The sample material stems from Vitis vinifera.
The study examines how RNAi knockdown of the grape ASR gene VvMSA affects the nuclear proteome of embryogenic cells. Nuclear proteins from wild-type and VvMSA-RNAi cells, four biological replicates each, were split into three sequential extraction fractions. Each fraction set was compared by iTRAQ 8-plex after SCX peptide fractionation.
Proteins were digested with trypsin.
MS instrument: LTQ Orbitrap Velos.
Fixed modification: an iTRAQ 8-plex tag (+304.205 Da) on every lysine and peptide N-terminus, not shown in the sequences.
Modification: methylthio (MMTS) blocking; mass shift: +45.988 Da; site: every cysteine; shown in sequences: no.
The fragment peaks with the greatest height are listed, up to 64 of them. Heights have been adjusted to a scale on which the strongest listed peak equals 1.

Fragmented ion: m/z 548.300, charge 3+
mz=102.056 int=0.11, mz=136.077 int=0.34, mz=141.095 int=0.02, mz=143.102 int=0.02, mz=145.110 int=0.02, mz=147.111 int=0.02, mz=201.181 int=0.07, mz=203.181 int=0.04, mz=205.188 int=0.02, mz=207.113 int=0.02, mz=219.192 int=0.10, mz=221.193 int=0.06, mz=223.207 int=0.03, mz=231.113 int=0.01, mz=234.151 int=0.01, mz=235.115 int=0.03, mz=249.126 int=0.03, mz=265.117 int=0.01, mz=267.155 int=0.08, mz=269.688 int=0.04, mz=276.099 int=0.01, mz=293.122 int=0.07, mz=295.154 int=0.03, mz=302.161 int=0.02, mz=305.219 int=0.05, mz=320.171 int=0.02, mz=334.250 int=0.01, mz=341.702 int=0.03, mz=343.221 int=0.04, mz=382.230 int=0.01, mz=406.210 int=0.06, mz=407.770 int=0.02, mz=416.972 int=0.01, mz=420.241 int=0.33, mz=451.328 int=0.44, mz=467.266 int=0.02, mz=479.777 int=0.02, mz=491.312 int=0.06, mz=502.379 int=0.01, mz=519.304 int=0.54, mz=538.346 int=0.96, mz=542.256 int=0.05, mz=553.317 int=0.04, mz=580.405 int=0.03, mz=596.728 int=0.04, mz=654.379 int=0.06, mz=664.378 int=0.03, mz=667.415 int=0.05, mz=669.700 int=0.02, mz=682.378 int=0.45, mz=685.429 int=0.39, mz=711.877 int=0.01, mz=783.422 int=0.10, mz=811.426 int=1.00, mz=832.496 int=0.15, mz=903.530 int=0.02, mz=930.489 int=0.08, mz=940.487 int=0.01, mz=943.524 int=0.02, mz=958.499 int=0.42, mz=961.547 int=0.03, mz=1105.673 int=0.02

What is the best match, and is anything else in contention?
DVYEFFSK (0.99)

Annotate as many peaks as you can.
102.056 imm(E) | 136.077 imm(Y) | 207.113 internal-FS-CO | 235.115 internal-FS | 267.155 internal-FF-CO | 269.688 y2 2+ | 293.122 internal-YE | 295.154 internal-FF | 305.219 whole tag | 343.221 y3 2+ | 420.241 b1 | 451.328 y1 | 491.312 a2 | 519.304 b2 | 538.346 y2 | 654.379 a3 | 664.378 b3-H2O | 667.415 y3-H2O | 682.378 b3 | 685.429 y3 | 783.422 a4 | 811.426 b4 | 832.496 y4 | 930.489 a5 | 940.487 b5-H2O | 943.524 y5-H2O | 958.499 b5 | 961.547 y5

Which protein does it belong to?
RNA-binding protein 39 (RBM39_3, A0A438F5S4), residues 750 to 757 (shared; other genes: 4).

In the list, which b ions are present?
b1, b2, b3, b4 and b5.